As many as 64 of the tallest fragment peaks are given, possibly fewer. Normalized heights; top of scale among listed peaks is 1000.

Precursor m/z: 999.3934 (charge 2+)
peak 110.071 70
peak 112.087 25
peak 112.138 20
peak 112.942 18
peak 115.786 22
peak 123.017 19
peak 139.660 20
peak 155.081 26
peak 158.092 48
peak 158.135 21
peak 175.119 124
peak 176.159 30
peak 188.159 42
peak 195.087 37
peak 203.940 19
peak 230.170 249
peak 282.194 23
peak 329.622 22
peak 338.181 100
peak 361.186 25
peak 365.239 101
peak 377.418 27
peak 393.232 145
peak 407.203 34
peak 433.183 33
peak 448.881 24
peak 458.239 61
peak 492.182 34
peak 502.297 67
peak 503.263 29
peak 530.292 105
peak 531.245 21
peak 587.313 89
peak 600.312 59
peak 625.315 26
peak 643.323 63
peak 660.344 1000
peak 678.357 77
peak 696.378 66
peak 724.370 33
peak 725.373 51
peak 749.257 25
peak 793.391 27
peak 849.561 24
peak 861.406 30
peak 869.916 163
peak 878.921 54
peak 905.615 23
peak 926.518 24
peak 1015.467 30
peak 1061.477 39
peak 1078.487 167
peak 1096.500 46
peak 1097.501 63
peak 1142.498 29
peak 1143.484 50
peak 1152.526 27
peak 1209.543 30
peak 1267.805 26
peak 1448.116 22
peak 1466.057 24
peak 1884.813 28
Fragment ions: 175.119 [y(1) +R], 338.181 [y(2) +Y], 393.232 [b(1) +[+229.1629]-Y], 530.292 [b(2) +H], 587.313 [b(3) +G], 724.370 [b(4) +H], 158.092 [y(1)-NH3], 407.203 [y(3)-H3PO4], 660.344 [y(6)-H3PO4], 793.391 [b(5)-H3PO4], 365.239 [a(1)], 502.297 [a(2)], 696.378 [a(4)], 155.081 [int(PG)], 195.087 [int(HG)], 110.071 [imm. H], 112.087 [imm. R-NH3], 230.170 [whole tag]
ID: [+229.1629]-YHGHS[+79.9663]M[+15.9949]SDPGVS[+79.9663]YR
P(correct): 0.70
Alternative assignments: [+229.1629]-YHGHSM[+15.9949]S[+79.9663]DPGVS[+79.9663]YR 0.25
The fragments leave the site open.

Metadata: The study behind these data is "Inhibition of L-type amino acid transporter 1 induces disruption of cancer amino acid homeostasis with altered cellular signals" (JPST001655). Sample origin: Homo sapiens. Tryptic phosphopeptides enriched by Fe(III)-IMAC, TMT 10-plex labeled, mixed, high pH C18 fractionated; nano LC-MS/MS on Q Exactive, MS2-based TMT quantitation. Conditions of this sample: material: biliary tract cancer cells; strain: KKU-100; time: 30 min; extract: Fe(III)-IMAC phosphopeptide enrichment. Protease: trypsin. Data acquired on Q Exactive.